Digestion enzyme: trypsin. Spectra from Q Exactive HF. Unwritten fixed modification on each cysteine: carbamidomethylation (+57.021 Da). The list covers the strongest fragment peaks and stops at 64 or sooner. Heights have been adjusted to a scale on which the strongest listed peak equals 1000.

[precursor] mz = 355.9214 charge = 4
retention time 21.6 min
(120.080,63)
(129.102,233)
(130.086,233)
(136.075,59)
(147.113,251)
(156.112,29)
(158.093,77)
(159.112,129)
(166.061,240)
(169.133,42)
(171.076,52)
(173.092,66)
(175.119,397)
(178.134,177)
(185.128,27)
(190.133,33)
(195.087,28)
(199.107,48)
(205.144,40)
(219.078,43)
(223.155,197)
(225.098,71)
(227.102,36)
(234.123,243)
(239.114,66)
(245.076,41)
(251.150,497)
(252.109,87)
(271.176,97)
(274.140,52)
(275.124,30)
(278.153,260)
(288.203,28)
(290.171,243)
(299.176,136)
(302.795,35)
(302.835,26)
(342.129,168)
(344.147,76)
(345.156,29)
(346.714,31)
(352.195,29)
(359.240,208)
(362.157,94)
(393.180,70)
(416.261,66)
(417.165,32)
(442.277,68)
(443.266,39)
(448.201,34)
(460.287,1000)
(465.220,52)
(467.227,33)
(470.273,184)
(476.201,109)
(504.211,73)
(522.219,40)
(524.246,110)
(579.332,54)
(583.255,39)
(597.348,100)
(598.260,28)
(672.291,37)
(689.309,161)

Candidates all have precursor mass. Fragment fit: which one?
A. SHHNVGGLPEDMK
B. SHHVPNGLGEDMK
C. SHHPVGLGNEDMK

SHHNVGGLPEDMK (A). Matching b and y ions: 9 for A, 6 for B and 6 for C.

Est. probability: 99%
Peak identities:
278.153	y2
147.113	y1
129.102	y1-H2O
130.086	y1-NH3
342.129	internal PED
689.309	b7
476.201	b4
362.157	b3
344.147	b3-H2O
504.211	y4-H2O
225.098	b2
393.180	y3
522.219	y4
672.291	b7-NH3
345.156	b7++